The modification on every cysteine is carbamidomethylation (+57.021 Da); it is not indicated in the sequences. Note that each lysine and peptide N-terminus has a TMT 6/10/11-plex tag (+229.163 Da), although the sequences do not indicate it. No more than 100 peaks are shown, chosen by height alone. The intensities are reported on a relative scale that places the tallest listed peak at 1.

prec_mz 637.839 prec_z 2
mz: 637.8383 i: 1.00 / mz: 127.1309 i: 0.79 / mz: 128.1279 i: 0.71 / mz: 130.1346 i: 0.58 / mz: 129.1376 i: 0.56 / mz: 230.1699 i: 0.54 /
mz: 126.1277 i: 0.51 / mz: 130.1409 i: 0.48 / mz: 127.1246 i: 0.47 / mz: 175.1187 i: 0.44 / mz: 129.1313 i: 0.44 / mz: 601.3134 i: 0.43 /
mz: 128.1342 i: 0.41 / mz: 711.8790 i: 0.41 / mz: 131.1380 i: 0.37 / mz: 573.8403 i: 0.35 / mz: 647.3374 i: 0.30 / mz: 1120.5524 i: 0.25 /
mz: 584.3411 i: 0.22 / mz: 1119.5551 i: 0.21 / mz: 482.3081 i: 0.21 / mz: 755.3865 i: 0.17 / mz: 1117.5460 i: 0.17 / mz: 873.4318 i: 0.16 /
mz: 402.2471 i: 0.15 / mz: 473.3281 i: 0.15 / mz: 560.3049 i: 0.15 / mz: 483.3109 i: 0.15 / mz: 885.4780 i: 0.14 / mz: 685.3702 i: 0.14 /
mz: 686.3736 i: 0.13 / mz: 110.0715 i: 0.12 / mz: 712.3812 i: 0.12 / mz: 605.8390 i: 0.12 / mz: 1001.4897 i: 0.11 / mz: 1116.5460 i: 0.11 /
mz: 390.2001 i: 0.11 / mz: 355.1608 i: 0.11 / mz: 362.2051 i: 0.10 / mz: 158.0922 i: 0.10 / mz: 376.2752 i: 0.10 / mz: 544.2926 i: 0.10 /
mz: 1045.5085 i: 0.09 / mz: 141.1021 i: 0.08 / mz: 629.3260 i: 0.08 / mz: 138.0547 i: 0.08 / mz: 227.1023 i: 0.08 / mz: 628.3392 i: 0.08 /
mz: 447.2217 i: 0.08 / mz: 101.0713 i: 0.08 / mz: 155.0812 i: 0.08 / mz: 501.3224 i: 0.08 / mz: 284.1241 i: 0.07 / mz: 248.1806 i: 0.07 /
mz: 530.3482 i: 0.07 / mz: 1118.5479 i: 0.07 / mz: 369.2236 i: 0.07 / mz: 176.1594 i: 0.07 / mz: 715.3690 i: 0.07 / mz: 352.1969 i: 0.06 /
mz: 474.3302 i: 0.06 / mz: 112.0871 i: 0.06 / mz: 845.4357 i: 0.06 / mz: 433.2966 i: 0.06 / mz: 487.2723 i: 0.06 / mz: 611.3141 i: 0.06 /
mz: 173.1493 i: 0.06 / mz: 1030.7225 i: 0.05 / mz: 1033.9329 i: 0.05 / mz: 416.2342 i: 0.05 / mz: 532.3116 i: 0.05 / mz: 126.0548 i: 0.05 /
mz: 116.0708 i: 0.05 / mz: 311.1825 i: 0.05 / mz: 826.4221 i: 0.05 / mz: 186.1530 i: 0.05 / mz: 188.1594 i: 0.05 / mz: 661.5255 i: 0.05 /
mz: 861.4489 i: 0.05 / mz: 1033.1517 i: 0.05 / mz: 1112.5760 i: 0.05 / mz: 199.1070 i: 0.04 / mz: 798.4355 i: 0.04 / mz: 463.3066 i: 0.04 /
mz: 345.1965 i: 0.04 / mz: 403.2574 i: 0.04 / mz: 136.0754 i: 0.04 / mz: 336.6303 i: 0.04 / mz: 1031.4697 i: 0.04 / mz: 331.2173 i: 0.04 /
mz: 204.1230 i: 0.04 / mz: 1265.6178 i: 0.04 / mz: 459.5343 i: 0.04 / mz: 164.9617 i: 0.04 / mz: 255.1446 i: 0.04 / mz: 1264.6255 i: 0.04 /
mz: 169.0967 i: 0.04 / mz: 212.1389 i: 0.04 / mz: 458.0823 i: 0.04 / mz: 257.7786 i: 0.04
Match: CGLSPEQVR
Estimated confidence: 99%
Runners-up: none
Modifications: only the fixed ones
Molecular formula: C50[13C]4H92N15[15N]O17S
Share of listed intensity explained: 60%
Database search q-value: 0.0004
Taxon: Mus musculus
Neutral mass: 1273.663 Da
Assignments:
Q immonium: 101.0713
R-NH3 immonium: 112.0871
tag reporter: 126.1277
tag reporter: 127.1246
tag reporter: 127.1309
tag reporter: 128.1279
tag reporter: 128.1342
tag reporter: 129.1313
tag reporter: 129.1376
tag reporter: 130.1346
tag reporter: 130.1409
tag reporter: 131.1380
y1-NH3: 158.0922
y1: 175.1187
intact tag: 230.1699
int PEQ: 355.1608
a1: 362.2051
b1: 390.2001
y3: 402.2471
b2: 447.2217
a3: 532.3116
b3: 560.3049
y5-NH3: 611.3141
y5: 628.3392
precursor-NH3(2+): 629.3260
precursor(2+): 637.8383
b4: 647.3374
y6: 715.3690
a6: 845.4357
b6: 873.4318
y8: 885.4780
b7: 1001.4897

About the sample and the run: The origin of the sample is Mus musculus. Sample conditions: material: primary lung fibroblasts; tmt channels: control, hypoosmotic, hyperosmotic, low temperature, high temperature (duplicates) mixed in one run. Cleaved with trypsin. The mass spectrometer used was Q Exactive, with HCD as the fragmentation method.